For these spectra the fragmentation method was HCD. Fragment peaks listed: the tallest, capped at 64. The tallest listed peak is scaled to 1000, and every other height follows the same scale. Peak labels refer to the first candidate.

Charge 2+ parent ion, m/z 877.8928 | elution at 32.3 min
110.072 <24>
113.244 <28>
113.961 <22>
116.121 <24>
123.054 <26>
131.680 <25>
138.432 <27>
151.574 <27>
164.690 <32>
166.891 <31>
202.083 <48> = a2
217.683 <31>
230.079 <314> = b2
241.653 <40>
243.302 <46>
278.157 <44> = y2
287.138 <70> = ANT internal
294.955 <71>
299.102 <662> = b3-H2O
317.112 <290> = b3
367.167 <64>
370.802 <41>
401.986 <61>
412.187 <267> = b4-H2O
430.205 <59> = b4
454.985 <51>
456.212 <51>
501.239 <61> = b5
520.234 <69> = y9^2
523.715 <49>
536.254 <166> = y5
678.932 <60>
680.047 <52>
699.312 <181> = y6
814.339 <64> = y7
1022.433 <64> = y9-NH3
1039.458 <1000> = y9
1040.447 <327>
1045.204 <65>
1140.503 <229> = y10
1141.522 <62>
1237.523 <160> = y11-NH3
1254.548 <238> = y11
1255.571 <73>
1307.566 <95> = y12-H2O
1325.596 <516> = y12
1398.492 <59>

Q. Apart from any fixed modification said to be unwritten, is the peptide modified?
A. No, none to report.

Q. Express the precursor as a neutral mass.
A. 1753.771 Da, where the mass equals 2 times (m/z − 1.00728).

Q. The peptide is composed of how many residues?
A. 16 residues.

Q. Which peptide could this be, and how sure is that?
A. DNSIANTPQDYSGNMK (0.99)

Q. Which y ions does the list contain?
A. y2, y5, y6, y7, y9, y10, y11 and y12.

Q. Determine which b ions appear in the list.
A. b2, b3, b4 and b5.